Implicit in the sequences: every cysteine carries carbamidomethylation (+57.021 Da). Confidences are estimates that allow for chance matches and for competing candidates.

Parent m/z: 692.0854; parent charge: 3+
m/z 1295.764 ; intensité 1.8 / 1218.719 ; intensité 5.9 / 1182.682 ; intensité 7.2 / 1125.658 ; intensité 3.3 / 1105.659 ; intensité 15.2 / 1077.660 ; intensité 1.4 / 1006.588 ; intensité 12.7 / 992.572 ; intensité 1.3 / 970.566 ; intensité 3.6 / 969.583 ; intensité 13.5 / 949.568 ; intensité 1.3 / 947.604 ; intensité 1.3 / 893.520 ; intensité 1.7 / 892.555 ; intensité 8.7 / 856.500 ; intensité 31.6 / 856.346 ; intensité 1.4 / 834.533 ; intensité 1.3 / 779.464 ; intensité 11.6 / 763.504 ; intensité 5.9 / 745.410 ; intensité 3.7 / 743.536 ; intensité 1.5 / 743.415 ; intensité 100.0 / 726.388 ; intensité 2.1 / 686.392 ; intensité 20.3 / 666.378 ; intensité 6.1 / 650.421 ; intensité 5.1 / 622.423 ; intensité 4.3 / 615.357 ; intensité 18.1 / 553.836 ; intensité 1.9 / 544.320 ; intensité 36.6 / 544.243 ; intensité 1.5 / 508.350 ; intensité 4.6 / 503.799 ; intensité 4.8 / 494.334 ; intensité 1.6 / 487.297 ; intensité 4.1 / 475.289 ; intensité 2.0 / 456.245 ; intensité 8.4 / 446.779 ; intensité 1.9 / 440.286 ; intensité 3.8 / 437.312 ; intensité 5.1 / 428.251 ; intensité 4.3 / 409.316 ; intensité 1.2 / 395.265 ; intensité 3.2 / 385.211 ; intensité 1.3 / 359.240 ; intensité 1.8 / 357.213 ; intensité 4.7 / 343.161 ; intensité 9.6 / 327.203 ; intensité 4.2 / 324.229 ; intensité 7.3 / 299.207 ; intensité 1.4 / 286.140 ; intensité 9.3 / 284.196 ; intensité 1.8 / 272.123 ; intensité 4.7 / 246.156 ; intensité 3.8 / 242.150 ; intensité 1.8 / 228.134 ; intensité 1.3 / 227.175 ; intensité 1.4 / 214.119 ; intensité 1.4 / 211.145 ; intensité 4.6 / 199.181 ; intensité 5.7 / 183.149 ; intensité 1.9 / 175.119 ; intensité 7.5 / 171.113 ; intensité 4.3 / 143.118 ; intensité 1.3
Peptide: IGDVAPILIGGVLIGAAGQIAR
Estimated confidence: 99%
Modified residues: none
Formula: C94H164N26O26
Monoisotopic mass: 2073.2310 Da
Mass error: +1.6 ppm
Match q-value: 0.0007
Measured neutral mass: 2073.234 Da
Order taken from the database: I1-G2, P6-I7
What each peak is:
m/z 1295.764 ; intensité 1.8 (?) / 1218.719 ; intensité 5.9 (?) / 1182.682 ; intensité 7.2 (y13) / 1125.658 ; intensité 3.3 (?) / 1105.659 ; intensité 15.2 (b12) / 1077.660 ; intensité 1.4 (a12) / 1006.588 ; intensité 12.7 (b11) / 992.572 ; intensité 1.3 (?) / 970.566 ; intensité 3.6 (?) / 969.583 ; intensité 13.5 (y10) / 949.568 ; intensité 1.3 (b10) / 947.604 ; intensité 1.3 (?) / 893.520 ; intensité 1.7 (?) / 892.555 ; intensité 8.7 (b9) / 856.500 ; intensité 31.6 (y9) / 856.346 ; intensité 1.4 (?) / 834.533 ; intensité 1.3 (?) / 779.464 ; intensité 11.6 (b8) / 763.504 ; intensité 5.9 (?) / 745.410 ; intensité 3.7 (?) / 743.536 ; intensité 1.5 (?) / 743.415 ; intensité 100.0 (y8) / 726.388 ; intensité 2.1 (y8-17) / 686.392 ; intensité 20.3 (y7) / 666.378 ; intensité 6.1 (b7) / 650.421 ; intensité 5.1 (?) / 622.423 ; intensité 4.3 (?) / 615.357 ; intensité 18.1 (y6) / 553.836 ; intensité 1.9 (?) / 544.320 ; intensité 36.6 (y5) / 544.243 ; intensité 1.5 (?) / 508.350 ; intensité 4.6 (?) / 503.799 ; intensité 4.8 (?) / 494.334 ; intensité 1.6 (internal PILIG) / 487.297 ; intensité 4.1 (y4) / 475.289 ; intensité 2.0 (?) / 456.245 ; intensité 8.4 (b5) / 446.779 ; intensité 1.9 (?) / 440.286 ; intensité 3.8 (?) / 437.312 ; intensité 5.1 (internal PILI) / 428.251 ; intensité 4.3 (a5) / 409.316 ; intensité 1.2 (?) / 395.265 ; intensité 3.2 (internal APIL) / 385.211 ; intensité 1.3 (b4) / 359.240 ; intensité 1.8 (y3) / 357.213 ; intensité 4.7 (a4) / 343.161 ; intensité 9.6 (internal GDVA) / 327.203 ; intensité 4.2 (internal IGGV) / 324.229 ; intensité 7.3 (internal PIL) / 299.207 ; intensité 1.4 (?) / 286.140 ; intensité 9.3 (b3) / 284.196 ; intensité 1.8 (internal LIG) / 272.123 ; intensité 4.7 (internal GDV) / 246.156 ; intensité 3.8 (y2) / 242.150 ; intensité 1.8 (internal QI) / 228.134 ; intensité 1.3 (internal IGG) / 227.175 ; intensité 1.4 (internal IL) / 214.119 ; intensité 1.4 (internal GGV) / 211.145 ; intensité 4.6 (internal PI) / 199.181 ; intensité 5.7 (internal IL-28) / 183.149 ; intensité 1.9 (internal PI-28) / 175.119 ; intensité 7.5 (y1) / 171.113 ; intensité 4.3 (b2) / 143.118 ; intensité 1.3 (a2)

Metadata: Proteolysis was carried out with trypsin. Note that the data were acquired on Q Exactive with HCD fragmentation.